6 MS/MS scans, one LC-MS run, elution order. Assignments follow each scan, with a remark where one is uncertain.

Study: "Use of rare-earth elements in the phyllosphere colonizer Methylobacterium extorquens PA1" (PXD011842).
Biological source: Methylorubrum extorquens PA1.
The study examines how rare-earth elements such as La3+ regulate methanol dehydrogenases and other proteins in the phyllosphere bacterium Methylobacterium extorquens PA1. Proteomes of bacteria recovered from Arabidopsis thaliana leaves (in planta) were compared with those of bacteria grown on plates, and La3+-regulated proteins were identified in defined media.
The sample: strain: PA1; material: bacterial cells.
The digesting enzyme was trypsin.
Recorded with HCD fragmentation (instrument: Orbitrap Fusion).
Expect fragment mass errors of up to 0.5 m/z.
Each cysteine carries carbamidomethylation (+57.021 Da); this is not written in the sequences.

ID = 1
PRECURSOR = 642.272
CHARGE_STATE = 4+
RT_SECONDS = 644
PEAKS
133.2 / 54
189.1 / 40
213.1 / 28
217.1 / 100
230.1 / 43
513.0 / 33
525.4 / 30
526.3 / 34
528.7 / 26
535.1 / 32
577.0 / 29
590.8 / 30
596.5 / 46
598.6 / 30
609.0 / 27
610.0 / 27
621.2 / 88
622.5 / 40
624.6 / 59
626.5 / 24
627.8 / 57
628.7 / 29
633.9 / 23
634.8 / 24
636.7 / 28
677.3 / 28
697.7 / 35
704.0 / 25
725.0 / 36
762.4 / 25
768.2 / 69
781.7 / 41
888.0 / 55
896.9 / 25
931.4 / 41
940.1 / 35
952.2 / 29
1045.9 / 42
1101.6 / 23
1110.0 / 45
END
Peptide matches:
1. SETPDGDKTHEGSGQGHSAPDQTNN, high, 90%
PTMs: none; Cleavages seen: 10 of 24; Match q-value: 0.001; Protein match: Ubiquinol oxidase polypeptide II (cyoA, A0A2N9AK02); Residues whose order the peaks leave open: S1-E2, T3-D7, K8-T9, E11-G12, S13-G16, H17-A19, P20-D21, T23-N24
Fragment annotation: y1 133.2 | y18+++ 622.5 | b2 217.1 | b9 931.4 | b10++ 535.1 | b12++ 627.8 | b16+++ 528.7 | b19++ 940.1 | b21++ 1045.9 | b21+++ 697.7 | b22++ 1110.0 | a2 189.1

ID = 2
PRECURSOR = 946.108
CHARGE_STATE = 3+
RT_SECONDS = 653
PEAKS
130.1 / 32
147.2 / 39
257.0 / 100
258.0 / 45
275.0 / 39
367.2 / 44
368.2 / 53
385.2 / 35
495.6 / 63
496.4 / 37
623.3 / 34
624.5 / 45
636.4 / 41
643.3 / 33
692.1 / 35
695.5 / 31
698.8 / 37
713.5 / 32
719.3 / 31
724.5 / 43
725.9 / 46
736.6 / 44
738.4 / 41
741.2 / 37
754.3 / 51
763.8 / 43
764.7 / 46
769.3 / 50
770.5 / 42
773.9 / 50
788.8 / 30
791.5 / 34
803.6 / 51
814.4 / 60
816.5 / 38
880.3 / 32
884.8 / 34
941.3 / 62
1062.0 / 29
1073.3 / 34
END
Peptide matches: unidentified

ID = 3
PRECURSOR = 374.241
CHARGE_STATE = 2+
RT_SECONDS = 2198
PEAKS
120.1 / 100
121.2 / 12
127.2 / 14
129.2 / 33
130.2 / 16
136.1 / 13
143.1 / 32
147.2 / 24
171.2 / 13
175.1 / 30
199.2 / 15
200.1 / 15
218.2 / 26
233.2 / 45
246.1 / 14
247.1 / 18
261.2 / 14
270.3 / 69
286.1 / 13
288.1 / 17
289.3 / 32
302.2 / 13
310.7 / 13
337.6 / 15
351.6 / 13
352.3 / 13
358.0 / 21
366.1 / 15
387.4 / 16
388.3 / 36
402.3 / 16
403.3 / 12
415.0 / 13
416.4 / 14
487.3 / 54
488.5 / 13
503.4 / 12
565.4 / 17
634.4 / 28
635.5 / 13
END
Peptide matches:
1. IFVVAAK, very high, 98%
PTMs: none; Cleavages seen: 6 of 6; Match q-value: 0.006; Residues whose order the peaks leave open: none
Fragment annotation: y1 147.2 | y2 218.2 | y3 289.3 | y4 388.3 | y5 487.3 | y6 634.4 | b2 261.2 | y1-H2O 129.2 | y2-H2O 200.1 | a2 233.2 | imm(F) 120.1 | y6 13C 635.5

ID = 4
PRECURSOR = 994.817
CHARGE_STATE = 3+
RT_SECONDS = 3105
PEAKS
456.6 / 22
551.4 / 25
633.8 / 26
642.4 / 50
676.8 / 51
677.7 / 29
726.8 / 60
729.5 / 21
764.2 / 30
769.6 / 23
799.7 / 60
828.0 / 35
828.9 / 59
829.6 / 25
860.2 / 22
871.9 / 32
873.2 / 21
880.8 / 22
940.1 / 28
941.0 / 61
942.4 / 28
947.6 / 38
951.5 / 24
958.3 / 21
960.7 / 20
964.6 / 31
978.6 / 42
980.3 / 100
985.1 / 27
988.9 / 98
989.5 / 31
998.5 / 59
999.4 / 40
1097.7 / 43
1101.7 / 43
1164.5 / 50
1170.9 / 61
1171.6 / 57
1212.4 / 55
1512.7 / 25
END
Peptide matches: unknown

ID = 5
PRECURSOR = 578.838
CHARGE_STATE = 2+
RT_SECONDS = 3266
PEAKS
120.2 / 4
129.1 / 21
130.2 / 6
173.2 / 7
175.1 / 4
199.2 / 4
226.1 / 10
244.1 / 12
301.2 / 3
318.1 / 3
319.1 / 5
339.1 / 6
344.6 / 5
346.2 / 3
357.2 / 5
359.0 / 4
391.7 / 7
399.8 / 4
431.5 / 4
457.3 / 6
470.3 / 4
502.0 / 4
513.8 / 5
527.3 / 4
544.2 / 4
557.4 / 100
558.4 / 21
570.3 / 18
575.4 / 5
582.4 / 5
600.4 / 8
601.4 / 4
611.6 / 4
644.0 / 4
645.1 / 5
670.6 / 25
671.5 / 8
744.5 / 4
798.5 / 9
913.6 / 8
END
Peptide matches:
1. ATTPDALKALR, very low, 35%
2. anything else, moderate, 65%
Fragment annotation: y1 175.1 | y5 600.4 | b2 173.2 | b6 557.4 | b7 670.6 | b8 798.5 | y4-NH3 470.3 | b6 13C 558.4 | y5 13C 601.4

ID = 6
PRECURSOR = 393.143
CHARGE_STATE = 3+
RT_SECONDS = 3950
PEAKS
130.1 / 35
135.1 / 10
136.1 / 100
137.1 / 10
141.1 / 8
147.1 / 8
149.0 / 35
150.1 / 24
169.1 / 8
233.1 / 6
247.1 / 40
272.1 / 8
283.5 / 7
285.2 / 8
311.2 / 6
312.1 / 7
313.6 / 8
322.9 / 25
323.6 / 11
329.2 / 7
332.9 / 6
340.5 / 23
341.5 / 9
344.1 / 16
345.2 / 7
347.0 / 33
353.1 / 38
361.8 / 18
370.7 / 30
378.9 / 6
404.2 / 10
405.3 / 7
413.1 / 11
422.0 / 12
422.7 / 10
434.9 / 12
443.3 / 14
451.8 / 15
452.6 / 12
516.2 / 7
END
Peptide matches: no confident match